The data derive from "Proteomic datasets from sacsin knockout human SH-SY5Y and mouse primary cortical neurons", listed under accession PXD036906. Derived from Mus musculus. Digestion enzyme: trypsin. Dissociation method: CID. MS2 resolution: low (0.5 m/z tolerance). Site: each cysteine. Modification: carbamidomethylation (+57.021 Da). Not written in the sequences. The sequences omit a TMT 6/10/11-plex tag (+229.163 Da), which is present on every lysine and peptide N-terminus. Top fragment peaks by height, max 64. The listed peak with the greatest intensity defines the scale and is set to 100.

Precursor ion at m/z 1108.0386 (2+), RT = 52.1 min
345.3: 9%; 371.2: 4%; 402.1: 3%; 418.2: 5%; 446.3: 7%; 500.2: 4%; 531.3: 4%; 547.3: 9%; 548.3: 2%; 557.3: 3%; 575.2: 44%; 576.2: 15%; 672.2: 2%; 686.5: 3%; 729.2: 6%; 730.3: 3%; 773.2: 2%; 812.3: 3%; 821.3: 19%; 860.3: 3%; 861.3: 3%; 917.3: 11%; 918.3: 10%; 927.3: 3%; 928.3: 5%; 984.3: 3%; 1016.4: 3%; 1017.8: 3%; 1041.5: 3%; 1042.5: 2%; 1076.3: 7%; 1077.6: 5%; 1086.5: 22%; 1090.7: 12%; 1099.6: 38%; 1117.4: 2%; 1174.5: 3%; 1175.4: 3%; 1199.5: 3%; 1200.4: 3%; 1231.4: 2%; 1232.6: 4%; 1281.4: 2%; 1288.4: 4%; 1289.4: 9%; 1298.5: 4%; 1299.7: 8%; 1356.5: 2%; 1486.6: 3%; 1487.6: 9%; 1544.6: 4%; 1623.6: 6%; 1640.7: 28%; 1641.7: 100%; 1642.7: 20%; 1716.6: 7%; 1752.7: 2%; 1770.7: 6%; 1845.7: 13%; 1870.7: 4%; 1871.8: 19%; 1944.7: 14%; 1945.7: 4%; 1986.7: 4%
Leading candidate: DTEPGPTGGGTVGSSGEEVPR
Chance of being right: 0.99
Other contenders: none
PTMs: only the fixed ones
Chemical formula: C88[13C]4H148N25[15N]O37
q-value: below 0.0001
Protein match: Protein MTSS 2 (Mtss2, Q6P9S0)
Protein positions: 367-387
Species: Mus musculus
Observed mass: 2214.063 Da
Stretches of unproven order: P6-T7, S15-E17, V19-R21
Ions assigned:
345.3,b1
371.2,y3
418.2,a2
446.3,b2
500.2,y4
547.3,a3
557.3,b3-H2O
575.2,b3
576.2,b3 M+1
672.2,b4
729.2,b5
730.3,b5 M+1
773.2,y7
821.3,y18++
860.3,y8
917.3,y9
927.3,b7
984.3,b8
1016.4,y10
1041.5,b9
1042.5,b9 M+1
1117.4,y11
1174.5,y12
1175.4,y12 M+1
1199.5,b11
1231.4,y13
1288.4,y14
1298.5,b12
1486.6,y16
1623.6,y18-NH3
1640.7,y18
1752.7,y19-NH3
1870.7,y20